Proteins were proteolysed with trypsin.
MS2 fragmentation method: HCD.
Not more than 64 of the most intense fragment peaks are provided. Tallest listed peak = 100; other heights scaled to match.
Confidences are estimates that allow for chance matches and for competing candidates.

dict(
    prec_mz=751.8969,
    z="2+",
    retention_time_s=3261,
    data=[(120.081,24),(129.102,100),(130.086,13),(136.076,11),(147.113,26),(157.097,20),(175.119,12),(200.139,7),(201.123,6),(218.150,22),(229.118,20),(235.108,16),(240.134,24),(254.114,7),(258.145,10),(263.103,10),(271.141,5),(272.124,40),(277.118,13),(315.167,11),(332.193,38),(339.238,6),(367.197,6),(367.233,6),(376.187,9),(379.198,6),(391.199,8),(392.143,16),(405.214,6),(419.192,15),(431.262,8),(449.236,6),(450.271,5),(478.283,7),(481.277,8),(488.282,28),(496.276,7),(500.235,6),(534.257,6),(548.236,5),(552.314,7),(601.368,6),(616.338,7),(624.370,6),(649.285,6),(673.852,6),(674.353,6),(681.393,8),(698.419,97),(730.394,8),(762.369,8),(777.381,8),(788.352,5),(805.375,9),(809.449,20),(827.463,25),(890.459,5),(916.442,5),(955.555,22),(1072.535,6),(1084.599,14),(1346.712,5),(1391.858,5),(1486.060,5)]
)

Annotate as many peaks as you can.
y1+ (147.113) | y2+ (218.150) | y3+ (332.193) | y4+ (431.262) | y5+ (488.282) | y6+ (601.368) | y7+ (698.419) | y8+ (827.463) | y9+ (955.555) | y9++ (478.283) | y10+ (1084.599) | y11++ (616.338) | y12++ (673.852) | b1+ (157.097) | b2+ (272.124) | b3+ (419.192) | b4+ (548.236) | b6+ (805.375) | b9+ (1072.535) | y1-NH3+ (130.086) | y2-H2O+ (200.139) | y2-NH3+ (201.123) | y3-NH3+ (315.167) | y7-NH3+ (681.393) | y8-H2O+ (809.449) | b2-H2O+ (254.114) | b6-NH3+ (788.352) | a1+ (129.102) | a3+ (391.199) | a6+ (777.381) | int DF-CO (235.108) | int EK-H2O (240.134) | int EK (258.145) | int DF (263.103) | int GVN (271.141) | int FE (277.118) | int PLGV (367.233) | int DFE (392.143) | int FEK (405.214) | int PLGVN (481.277) | int FEKE (534.257) | int PLGVNA (552.314) | immonium F (120.081) | y12++ M+1 (674.353)

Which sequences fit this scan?
[Carbamyl]-IDFEKEPLGVNAK
Probability: 0.99
Also possible: none found